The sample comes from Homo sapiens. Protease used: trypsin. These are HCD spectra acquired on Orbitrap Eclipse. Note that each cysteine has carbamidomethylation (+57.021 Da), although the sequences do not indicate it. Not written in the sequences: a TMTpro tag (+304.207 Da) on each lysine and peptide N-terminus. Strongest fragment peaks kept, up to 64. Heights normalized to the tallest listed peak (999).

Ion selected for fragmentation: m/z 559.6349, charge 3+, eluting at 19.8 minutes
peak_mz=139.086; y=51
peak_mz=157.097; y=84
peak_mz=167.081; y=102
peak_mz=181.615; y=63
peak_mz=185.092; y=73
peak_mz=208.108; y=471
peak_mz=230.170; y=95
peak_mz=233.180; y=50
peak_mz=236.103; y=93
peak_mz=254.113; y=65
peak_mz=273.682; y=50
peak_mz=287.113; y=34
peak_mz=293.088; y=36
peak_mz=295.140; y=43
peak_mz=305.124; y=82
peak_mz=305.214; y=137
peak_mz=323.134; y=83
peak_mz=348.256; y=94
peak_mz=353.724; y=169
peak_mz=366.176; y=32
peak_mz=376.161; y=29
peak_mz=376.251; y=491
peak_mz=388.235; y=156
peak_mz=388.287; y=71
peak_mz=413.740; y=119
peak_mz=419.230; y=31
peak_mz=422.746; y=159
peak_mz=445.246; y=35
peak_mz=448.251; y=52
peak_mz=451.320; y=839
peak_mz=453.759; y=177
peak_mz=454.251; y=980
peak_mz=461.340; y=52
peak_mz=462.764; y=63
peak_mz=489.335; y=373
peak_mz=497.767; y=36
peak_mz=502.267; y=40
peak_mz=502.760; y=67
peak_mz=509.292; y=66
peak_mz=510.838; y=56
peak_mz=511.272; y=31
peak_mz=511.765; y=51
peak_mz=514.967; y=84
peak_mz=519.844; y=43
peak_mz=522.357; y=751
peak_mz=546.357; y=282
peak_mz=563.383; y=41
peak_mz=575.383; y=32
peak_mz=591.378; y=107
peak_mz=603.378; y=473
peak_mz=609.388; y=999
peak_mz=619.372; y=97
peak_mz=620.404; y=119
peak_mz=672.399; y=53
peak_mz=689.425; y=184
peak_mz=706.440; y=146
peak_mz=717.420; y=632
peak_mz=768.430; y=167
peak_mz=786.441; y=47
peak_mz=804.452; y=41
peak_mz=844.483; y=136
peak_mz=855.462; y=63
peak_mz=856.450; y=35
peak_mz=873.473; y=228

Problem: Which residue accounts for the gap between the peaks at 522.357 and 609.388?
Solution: Observed 87.031, residue mass 87.032, matched to serine (S).

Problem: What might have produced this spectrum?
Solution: ALGGNSS[Phospho]PSAK
Certainty: confident, 99%

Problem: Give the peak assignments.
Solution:
157.10,internal-PS-28
167.08,internal-PS-18
185.09,internal-PS
305.21,cleaved tag
348.26,a1
353.72,y4^2
376.25,b1
388.24,y5-98^2
451.32,y1
461.34,a2
489.34,b2
522.36,y2
546.36,b3
575.38,a4
591.38,y3-18
603.38,b4
609.39,y3
689.43,a5
706.44,y4
717.42,b5
786.44,b6-18
804.45,b6
873.47,b7-98

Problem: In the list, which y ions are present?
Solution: y1, y2, y3 and y4.

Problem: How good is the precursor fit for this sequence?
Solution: Since the calculated m/z is 559.6337, the error works out to +2.2 ppm.

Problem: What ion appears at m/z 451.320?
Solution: m/z 451.320 corresponds to y1, i.e. the last residue (K), charge 1+.

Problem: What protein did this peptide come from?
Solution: Large ribosomal subunit protein P2 (RPLP2, P05387), residues 11 to 21.